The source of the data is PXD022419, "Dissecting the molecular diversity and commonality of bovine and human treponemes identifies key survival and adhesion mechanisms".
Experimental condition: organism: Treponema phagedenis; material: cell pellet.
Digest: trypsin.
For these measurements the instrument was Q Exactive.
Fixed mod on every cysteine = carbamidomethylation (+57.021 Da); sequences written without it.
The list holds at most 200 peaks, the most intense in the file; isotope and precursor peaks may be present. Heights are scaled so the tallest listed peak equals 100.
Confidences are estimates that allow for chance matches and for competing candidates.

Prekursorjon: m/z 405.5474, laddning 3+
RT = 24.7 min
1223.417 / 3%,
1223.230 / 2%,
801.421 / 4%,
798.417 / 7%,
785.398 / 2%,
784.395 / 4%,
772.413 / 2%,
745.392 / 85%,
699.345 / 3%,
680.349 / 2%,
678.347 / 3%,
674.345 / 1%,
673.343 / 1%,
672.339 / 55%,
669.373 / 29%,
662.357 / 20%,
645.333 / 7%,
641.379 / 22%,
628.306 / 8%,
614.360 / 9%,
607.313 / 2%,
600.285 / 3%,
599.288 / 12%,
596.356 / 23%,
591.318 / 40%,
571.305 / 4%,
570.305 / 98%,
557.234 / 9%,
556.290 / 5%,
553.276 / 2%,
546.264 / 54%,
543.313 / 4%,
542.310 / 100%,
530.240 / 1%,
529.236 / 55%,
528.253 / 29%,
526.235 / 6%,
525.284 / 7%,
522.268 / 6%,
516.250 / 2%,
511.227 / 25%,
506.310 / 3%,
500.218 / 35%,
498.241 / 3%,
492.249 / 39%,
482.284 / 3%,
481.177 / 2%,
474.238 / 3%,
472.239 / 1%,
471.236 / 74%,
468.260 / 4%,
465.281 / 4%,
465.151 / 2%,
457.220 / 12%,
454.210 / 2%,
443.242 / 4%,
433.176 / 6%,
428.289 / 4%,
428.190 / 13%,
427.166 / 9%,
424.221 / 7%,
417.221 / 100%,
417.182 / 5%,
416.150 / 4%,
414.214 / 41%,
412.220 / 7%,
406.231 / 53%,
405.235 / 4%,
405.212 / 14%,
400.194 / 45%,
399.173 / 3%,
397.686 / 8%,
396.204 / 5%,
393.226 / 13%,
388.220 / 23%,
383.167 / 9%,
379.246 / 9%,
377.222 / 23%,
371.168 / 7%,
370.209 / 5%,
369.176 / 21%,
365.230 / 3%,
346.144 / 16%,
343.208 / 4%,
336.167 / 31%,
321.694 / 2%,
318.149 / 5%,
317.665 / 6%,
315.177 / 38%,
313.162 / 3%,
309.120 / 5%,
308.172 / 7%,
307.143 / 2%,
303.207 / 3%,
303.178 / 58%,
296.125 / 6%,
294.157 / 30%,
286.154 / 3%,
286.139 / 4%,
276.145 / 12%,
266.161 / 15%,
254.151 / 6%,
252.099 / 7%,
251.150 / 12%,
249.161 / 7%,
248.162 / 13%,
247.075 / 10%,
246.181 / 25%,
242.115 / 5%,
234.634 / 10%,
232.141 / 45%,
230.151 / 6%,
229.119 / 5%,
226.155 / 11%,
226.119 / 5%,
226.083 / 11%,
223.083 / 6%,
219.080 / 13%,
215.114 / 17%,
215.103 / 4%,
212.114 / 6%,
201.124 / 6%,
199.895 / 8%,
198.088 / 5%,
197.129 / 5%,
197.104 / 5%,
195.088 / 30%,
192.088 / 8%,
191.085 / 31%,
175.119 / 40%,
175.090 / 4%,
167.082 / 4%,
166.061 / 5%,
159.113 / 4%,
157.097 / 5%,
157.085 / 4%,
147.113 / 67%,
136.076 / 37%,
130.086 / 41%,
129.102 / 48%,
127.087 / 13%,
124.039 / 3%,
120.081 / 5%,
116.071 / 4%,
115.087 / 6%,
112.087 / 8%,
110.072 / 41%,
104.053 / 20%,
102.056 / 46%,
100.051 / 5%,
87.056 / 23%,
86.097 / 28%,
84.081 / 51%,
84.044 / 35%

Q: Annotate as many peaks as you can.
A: 175.119 (y1); 232.141 (y2); 303.178 (y3); 417.221 (y4); 546.264 (y5); 645.333 (y6); 801.421 (y8); 414.214 (b3); 471.236 (b4); 570.305 (b5); 669.373 (b6); 798.417 (b7); 492.249 (b9²⁺); 215.114 (y2-NH3); 286.154 (y3-NH3); 400.194 (y4-NH3); 528.253 (y5-H2O); 529.236 (y5-NH3); 628.306 (y6-NH3); 784.395 (y8-NH3); 396.204 (b3-H2O); 249.161 (a2); 443.242 (a4); 542.310 (a5); 641.379 (a6); 294.157 (int HGV); 308.172 (int IHG); 393.226 (int HGVV); 84.044 (Imm-E-H2O); 86.097 (Imm-L/I); 87.056 (Imm-N); 102.056 (Imm-E); 110.072 (Imm-H); 112.087 (Imm-R-NH3); 136.076 (Imm-Y); 472.239 (b4 isotope); 530.240 (y5-NH3 isotope); 543.313 (a5 isotope); 571.305 (b5 isotope); 785.398 (y8-NH3 isotope)

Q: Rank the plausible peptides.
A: {"YIHGVVENAGR": "confident"}
Looks chimeric with: M[Oxidation]AVDMVK, 2+, precursor 405.20. Ions: 147.113 (y1); 219.080 (b2); 246.181 (y2); 318.149 (b3); 377.222 (y3); 433.176 (b4); 591.318 (y5); 662.357 (y6)